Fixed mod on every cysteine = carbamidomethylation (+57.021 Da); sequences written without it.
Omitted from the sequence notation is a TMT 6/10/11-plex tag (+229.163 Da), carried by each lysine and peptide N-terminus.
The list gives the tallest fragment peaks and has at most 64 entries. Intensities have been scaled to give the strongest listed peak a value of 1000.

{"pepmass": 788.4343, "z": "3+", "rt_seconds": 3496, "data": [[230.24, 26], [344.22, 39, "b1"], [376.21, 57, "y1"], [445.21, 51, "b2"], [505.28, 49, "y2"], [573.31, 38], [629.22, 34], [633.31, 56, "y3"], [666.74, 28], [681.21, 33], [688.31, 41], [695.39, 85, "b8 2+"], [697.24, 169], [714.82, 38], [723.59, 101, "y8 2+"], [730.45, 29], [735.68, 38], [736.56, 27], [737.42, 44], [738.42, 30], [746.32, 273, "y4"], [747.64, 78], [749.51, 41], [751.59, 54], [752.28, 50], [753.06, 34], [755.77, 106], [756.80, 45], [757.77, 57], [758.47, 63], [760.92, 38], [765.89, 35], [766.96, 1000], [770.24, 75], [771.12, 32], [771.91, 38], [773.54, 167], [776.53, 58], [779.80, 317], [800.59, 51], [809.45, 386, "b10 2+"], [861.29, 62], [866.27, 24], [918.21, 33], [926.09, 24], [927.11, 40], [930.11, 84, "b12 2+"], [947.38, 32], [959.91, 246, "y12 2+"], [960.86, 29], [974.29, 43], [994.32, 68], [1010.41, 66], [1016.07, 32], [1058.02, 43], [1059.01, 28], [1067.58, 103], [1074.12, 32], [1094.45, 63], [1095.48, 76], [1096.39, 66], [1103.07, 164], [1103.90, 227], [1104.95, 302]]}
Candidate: NTPCSENKLDIQEK
Confidence in the match: 0.99
Elemental formula: C92[13C]12H174N23[15N]3O33S
Precursor mass error: +1.7 ppm
Share of listed intensity explained: 24%
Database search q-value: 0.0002
Protein: ATP-dependent DNA/RNA helicase DHX36 (DHX36, Q9H2U1)
Location: 132-145
Taxon: Homo sapiens
Neutral mass: 2362.281 Da

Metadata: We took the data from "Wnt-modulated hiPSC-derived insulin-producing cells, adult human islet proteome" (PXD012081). The analysed material came from Homo sapiens. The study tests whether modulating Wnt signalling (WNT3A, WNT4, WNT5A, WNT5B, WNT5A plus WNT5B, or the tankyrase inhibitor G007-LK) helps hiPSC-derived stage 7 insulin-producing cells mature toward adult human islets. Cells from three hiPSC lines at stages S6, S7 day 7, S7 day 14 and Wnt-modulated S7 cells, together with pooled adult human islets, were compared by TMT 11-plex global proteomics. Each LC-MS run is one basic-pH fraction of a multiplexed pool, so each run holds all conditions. Sample details: run type: fraction series; material: hiPSC-derived pancreatic endocrine cells and adult pancreatic islets (mixed in TMT pool); extract: basic pH reversed-phase peptide fraction. The digesting enzyme was trypsin. Fragmentation was carried out by CID, with Orbitrap Fusion as the instrument. Low-resolution MS/MS; allow 0.5 m/z on fragment masses.